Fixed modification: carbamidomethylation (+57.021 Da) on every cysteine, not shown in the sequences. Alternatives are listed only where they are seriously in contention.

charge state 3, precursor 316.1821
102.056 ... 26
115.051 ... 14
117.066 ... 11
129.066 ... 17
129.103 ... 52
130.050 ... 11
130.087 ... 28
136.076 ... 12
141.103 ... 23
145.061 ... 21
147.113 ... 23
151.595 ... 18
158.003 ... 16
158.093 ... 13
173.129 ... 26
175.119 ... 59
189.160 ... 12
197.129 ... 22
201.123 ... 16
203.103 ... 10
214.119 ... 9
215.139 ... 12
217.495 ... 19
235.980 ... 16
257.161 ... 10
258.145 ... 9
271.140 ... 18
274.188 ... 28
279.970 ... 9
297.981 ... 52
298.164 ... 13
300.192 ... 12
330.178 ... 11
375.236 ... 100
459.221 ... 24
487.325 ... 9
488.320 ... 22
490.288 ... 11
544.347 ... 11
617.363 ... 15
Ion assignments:
  175.12 y1
  274.19 y2
  375.24 y3
  488.32 y4
  617.36 y5
  330.18 b2
  459.22 b3
  158.09 y1-NH3
  257.16 y2-NH3
  102.06 E immonium
First choice: SK[+114.0429]EITVR (confident, 99%)
Modifications: a diglycine remnant of ubiquitin on K2; Elemental formula: C39H71N13O14; Calculated monoisotopic mass: 945.5243 Da; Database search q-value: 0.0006; Protein match: Probable ATP-dependent RNA helicase DDX5 (DDX5, P17844); Position in protein: 79-85; Organism: Homo sapiens; Neutral mass: 945.524 Da

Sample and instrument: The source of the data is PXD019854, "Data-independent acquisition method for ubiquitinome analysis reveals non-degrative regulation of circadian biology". Sampled organism(s): Homo sapiens. Sample details: strain: U2OS; material: cells; treatment: MG132 (proteasome inhibitor); dose: 10 µM; time: 4 h; medium: DMEM with 10% fetal bovine serum; extract: diGly (K-ε-GG) antibody enrichment; fraction: pool P1. Enzymatic digestion was performed using trypsin. Spectra were recorded on Q Exactive using HCD fragmentation.